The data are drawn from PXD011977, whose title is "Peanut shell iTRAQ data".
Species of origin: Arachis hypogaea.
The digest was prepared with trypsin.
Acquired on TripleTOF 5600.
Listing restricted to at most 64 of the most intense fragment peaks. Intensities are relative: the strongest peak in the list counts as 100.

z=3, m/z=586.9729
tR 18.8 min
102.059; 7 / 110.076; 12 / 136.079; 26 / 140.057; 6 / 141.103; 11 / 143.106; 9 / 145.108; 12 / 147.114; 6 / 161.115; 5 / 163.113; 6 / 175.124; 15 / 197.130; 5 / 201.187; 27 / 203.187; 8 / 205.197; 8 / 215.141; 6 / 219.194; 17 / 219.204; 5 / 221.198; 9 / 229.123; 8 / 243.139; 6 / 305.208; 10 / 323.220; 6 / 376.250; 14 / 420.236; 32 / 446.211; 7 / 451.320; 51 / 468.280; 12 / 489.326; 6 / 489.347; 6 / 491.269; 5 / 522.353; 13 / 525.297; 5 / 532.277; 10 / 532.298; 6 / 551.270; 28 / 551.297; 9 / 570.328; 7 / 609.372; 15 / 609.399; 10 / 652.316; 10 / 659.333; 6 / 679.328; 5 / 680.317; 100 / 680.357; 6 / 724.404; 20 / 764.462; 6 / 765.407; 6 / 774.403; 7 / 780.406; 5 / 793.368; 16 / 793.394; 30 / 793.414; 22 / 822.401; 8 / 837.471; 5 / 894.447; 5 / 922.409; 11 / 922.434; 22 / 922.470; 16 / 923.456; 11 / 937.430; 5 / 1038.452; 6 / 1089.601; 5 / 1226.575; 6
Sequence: (itraq8)-DMEIELDSAK(itraq8)
Assignment confidence: 99%
Mods: an iTRAQ 8-plex tag on the N-terminus and an iTRAQ 8-plex tag on K10
Chemical formula: C61[13C]14H127N17[15N]2O26S
Explained intensity: 41%
Backbone bonds with an ion: 9 of 9
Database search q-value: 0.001
Measured neutral mass: 1757.897 Da
Stretches of unproven order: none
Fragment annotation:
* 305.208 = cleaved tag
* 420.236 = b1
* 451.320 = y1
* 522.353 = y2
* 551.270 = b2
* 609.399 = y3
* 652.316 = a3
* 680.317 = b3
* 724.404 = y4
* 765.407 = a4
* 793.414 = b4
* 894.447 = a5
* 922.434 = b5